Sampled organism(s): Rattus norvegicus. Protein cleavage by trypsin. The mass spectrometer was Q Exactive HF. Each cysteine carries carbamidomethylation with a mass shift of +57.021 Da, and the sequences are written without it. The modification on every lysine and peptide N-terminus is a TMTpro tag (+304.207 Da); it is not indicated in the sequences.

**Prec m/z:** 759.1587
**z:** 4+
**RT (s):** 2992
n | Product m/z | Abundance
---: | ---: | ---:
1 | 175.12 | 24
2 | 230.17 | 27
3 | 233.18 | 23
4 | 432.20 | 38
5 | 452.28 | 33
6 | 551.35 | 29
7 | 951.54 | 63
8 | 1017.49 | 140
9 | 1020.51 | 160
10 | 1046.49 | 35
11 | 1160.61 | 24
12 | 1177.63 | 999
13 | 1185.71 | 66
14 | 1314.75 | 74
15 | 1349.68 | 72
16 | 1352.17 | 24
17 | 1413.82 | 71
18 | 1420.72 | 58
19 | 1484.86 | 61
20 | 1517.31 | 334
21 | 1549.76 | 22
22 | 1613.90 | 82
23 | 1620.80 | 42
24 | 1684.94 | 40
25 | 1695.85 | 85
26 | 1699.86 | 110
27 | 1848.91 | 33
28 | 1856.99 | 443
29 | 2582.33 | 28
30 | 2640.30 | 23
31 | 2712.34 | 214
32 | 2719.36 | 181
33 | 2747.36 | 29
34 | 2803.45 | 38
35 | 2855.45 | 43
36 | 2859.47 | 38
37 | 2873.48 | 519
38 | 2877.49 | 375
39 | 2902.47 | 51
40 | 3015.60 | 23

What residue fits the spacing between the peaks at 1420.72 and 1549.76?
It works out to 129.04, which fits glutamate (E) (residue mass 129.04).

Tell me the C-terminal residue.
That is arginine (R).

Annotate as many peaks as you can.
175.12 y1 | 432.20 y3 | 452.28 b1 | 551.35 b2 | 951.54 y5 | 1160.61 y7-NH3 | 1177.63 y7 | 1185.71 b5 | 1314.75 b6 | 1349.68 y9 | 1413.82 b7 | 1420.72 y10 | 1484.86 b8 | 1517.31 prec++ | 1549.76 y11 | 1613.90 b9 | 1620.80 y12 | 1684.94 b10 | 1848.91 y14 | 1856.99 b12 | 2582.33 y18

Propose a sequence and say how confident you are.
FVSKDEVAEAGDPESKPCR [near certain]

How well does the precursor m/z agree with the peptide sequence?
Using the theoretical m/z of 759.1587, one obtains an error of -0.1 ppm.